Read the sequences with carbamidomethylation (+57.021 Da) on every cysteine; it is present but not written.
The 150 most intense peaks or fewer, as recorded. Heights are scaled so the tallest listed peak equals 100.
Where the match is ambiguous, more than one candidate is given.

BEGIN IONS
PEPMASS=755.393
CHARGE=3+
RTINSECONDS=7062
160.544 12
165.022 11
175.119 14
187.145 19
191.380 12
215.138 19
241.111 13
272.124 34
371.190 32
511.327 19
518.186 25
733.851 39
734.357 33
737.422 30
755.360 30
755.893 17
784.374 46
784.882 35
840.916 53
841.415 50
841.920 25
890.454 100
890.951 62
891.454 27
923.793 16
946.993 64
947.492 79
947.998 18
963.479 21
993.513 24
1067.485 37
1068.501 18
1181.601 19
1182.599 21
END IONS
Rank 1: unidentified
Precursor neutral mass: 2263.157 Da

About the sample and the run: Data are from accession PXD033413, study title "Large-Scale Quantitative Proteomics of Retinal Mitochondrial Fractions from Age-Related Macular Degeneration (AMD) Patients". The sample was obtained from Homo sapiens. The peptides result from digestion with trypsin. The mass spectrometer was Orbitrap Fusion Lumos.